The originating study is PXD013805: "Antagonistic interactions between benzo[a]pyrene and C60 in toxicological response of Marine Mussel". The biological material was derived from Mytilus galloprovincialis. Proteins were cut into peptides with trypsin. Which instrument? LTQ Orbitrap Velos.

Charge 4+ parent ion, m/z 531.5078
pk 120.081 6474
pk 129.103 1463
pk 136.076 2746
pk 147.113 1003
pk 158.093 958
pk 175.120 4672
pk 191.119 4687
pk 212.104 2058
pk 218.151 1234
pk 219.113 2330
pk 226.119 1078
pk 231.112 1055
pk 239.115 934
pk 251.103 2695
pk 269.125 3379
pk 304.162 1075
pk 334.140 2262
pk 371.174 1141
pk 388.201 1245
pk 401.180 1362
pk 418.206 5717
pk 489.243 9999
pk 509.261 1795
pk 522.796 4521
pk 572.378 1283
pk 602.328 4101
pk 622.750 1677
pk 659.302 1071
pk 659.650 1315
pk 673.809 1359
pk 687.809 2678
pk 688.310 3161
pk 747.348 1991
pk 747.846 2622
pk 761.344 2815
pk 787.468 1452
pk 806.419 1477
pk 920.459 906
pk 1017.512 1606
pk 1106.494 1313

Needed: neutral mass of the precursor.
The calculation (m/z − 1.00728) × 4 returns 2122.002 Da.

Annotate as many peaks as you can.
imm. F	120.081
imm. Y	136.076
y1-NH3	158.093
y1	175.120
a2	191.119
int(PN)	212.104
b2	219.113
int(TH)	239.115
int(PNG)	269.125
y2	304.162
b3	334.140
y3-NH3	401.180
y3	418.206
y4	489.243
y9++	509.261
y5	602.328
b11++	659.302
b12++	687.809
b12++ isotope	688.310
b13++	761.344
y7	806.419
y8	920.459
y9	1017.512
b9	1106.494

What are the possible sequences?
{"FADYNKETHPNGFLANER": 0.99}

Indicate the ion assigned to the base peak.
The annotation at m/z 489.243 is y4, which stands for the last 4 residues (ANER), charge 1+.

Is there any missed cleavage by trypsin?
n = 1; after K6.

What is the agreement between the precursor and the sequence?
Expected m/z 531.5040; deviation +7.2 ppm.